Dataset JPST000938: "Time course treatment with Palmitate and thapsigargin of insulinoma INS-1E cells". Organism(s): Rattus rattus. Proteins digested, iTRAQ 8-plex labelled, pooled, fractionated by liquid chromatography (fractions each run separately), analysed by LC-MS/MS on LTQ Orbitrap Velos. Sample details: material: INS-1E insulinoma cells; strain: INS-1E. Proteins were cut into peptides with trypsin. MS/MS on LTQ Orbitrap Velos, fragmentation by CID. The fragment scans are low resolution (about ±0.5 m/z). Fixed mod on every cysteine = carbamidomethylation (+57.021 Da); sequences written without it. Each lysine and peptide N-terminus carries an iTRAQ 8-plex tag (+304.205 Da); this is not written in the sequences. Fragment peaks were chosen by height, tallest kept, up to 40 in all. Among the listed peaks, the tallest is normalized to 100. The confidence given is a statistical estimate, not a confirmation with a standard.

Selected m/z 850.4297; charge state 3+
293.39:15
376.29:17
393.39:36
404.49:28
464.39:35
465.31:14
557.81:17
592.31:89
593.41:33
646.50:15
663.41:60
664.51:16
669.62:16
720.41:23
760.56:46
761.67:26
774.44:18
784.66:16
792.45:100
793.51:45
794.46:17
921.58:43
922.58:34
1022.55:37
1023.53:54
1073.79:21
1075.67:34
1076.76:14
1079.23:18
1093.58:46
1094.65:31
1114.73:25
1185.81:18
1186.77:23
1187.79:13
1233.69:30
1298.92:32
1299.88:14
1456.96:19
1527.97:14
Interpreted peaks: 376.29: y2-17, 393.39: y2, 404.49: b1, 464.39: y3, 465.31: y3 M+1, 592.31: y4, 593.41: y4 M+1, 646.50: b3, 663.41: y5, 664.51: y5 M+1, 760.56: b4, 761.67: b4 M+1, 792.45: y6, 793.51: y6 M+1, 921.58: y7, 1022.55: y8, 1073.79: y19^2, 1079.23: b18^2, 1093.58: y9, 1094.65: y9 M+1, 1114.73: b7, 1185.81: b8, 1298.92: b9, 1299.88: b9 M+1, 1456.96: b11, 1527.97: b12
First choice: VIENPQEALSAATEEAQAW(diox)R
Confidence: 90%
Other candidates: nothing close
Mods: dioxidation on W19
Matched intensity: 73%
Bond coverage: 14 of 19
Protein: Growth factor receptor-bound protein 7 (Grb7, Q9QZC5)
Observed mass: 2548.267 Da
Residues the ladder does not order: I2-E3, P5-E7, S10-A11, W19-R20